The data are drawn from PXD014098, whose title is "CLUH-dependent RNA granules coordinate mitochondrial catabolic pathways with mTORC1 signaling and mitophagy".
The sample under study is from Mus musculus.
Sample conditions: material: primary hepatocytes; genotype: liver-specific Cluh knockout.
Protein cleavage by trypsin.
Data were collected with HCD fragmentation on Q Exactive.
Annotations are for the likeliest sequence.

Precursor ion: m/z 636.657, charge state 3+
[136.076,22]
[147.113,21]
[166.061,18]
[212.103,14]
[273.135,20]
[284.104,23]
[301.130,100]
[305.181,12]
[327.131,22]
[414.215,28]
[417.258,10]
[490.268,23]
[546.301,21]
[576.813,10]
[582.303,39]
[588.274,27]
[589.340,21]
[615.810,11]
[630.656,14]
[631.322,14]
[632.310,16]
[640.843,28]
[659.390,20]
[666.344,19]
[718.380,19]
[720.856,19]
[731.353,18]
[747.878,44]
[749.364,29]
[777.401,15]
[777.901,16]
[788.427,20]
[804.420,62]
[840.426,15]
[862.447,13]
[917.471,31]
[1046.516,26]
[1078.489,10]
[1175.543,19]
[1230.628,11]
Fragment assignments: 136.076 imm(Y), 147.113 y1, 273.135 a2, 301.130 b2, 414.215 b3, 417.258 y3, 546.301 y4, 582.303 y14^3, 630.656 parent-H2O^3, 659.390 y5, 666.344 y11^2, 731.353 b6-H2O, 747.878 y12^2, 749.364 b6, 788.427 y6, 804.420 y13^2, 862.447 b7, 917.471 y7, 1046.516 y8, 1230.628 y10
Potential peptides:
1. YHIYTALEEEIERNK	0.99
Calculated monoisotopic mass: 1906.9425 Da | Cleavages seen: 13 of 14 | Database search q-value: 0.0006 | Measured neutral mass: 1906.949 Da | Specificity: one end was not made by the enzyme